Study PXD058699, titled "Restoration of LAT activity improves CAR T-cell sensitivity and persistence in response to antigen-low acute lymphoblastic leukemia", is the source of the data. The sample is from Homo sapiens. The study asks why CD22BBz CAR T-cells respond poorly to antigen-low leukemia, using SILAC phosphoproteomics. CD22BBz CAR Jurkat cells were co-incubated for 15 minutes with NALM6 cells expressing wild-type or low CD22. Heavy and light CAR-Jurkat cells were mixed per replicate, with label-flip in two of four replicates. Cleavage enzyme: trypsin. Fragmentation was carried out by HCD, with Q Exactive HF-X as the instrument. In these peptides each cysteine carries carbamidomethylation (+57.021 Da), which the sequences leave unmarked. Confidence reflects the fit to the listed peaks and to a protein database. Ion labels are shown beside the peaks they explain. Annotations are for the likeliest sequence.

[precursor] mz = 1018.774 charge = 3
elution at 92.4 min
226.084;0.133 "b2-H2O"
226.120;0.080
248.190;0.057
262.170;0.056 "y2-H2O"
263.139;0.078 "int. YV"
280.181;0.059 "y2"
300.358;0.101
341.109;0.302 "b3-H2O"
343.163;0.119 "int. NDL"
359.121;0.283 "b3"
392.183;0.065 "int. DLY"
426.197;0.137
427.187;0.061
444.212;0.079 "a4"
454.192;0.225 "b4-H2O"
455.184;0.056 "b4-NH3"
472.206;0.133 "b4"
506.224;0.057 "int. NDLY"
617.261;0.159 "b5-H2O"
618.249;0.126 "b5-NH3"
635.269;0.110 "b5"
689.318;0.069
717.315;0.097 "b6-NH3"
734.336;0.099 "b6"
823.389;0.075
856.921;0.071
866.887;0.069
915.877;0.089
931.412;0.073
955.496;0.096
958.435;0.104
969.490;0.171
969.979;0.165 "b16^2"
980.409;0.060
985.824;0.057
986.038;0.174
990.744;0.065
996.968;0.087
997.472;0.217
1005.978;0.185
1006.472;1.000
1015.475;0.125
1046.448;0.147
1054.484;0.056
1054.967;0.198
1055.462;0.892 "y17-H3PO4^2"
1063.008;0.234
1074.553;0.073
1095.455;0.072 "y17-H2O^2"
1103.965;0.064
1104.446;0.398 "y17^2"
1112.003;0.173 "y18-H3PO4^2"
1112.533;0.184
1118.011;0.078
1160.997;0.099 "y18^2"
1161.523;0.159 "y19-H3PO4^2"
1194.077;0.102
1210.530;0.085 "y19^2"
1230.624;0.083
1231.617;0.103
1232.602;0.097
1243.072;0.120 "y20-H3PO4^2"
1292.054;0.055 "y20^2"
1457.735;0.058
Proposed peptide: ENDLYVLPPLQEEEK(+4)HS(ph)S(ph)EEEDEK(+4)
Assignment confidence: strong
PTMs: a SILAC label on K15, phosphorylation on S17, phosphorylation on S18 and a SILAC label on K24
Chemical formula: C123H182[2H]8N30O56P2
Calculated monoisotopic mass: 3053.2919 Da
Matched intensity: 49%
Backbone bonds with an ion: 7 of 23
Neutral mass: 3053.300 Da